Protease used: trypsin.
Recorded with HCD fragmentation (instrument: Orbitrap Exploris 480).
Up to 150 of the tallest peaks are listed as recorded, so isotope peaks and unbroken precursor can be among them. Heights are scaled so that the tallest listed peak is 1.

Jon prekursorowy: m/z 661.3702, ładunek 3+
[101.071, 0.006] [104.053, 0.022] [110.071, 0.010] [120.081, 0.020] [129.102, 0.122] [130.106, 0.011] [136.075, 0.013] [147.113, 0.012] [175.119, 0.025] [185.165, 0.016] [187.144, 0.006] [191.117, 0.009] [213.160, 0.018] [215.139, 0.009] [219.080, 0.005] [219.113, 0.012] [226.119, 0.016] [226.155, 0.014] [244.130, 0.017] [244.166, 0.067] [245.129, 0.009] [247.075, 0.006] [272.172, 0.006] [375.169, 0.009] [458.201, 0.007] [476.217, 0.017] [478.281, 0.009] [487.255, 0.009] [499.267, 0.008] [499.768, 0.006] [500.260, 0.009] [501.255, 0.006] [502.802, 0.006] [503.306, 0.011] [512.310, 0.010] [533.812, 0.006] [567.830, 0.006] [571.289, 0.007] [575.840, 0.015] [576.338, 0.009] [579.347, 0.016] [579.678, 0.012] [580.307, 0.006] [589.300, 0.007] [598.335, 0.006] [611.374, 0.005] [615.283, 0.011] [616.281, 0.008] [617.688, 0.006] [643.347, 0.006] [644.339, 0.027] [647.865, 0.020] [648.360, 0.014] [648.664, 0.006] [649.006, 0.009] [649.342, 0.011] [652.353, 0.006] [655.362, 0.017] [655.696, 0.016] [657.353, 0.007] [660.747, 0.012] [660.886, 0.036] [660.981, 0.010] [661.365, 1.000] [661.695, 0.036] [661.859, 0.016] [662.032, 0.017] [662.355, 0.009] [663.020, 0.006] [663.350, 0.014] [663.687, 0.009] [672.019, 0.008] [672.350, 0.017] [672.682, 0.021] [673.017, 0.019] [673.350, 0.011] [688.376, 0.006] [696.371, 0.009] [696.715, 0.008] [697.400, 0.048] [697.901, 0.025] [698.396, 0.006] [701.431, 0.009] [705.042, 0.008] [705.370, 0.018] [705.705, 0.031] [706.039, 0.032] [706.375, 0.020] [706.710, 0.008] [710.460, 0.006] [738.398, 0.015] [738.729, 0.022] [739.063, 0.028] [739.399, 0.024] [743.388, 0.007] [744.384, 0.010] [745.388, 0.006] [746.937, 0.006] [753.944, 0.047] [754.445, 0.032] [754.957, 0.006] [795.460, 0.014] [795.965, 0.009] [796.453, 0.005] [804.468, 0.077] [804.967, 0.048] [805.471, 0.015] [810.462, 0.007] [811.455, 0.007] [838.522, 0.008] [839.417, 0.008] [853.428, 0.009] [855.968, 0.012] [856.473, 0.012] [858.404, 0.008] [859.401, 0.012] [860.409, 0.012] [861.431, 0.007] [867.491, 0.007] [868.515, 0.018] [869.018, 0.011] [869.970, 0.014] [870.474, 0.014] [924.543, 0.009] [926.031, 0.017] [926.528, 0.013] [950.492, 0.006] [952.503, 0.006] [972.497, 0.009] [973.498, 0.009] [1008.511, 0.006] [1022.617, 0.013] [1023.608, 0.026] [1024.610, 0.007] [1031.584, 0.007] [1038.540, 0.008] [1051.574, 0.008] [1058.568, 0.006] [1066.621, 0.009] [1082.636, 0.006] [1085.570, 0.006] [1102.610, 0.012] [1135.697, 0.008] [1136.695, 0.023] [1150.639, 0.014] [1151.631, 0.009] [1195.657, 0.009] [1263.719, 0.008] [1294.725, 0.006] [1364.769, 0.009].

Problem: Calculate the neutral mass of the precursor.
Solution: Taking the proton mass 1.00728 off the m/z and then multiplying by 3 gives 1981.089 Da.

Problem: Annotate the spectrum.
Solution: 104.05 -> immonium M, 110.07 -> immonium H, 129.10 -> y1-H2O, 130.11 -> y1-H2O iso1, 136.08 -> immonium Y, 147.11 -> y1, 191.12 -> y3^2+, 219.08 -> a2, 226.16 -> y2-H2O, 244.17 -> y2, 247.08 -> b2, 375.17 -> b3, 458.20 -> b4-H2O, 476.22 -> b4, 478.28 -> y4, 533.81 -> y9^2+, 571.29 -> b5-H2O, 579.35 -> y15^3+, 579.68 -> y15^3+ iso1, 589.30 -> b5, 598.34 -> y10^2+, 617.69 -> y16^3+, 647.87 -> y11^2+, 655.36 -> prec-H2O^3+, 655.70 -> prec-H2O^3+ iso1, 661.37 -> prec^3+, 661.70 -> prec^3+ iso1, 662.03 -> prec^3+ iso2, 688.38 -> b6, 697.40 -> y12^2+, 697.90 -> y12^2+ iso1, 698.40 -> y12^2+ iso2, 753.94 -> y13^2+, 754.45 -> y13^2+ iso1, 795.46 -> y14-H2O^2+, 795.97 -> y14-H2O^2+ iso1, 868.52 -> y15^2+, 869.02 -> y15^2+ iso1, 869.97 -> b15^2+, 870.47 -> b15^2+ iso1, 926.03 -> y16^2+, 926.53 -> y16^2+ iso1, 1066.62 -> y9, 1195.66 -> y10, 1294.73 -> y11

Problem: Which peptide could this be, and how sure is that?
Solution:
  MDKTIVVEYVARVPHPK, high, 99%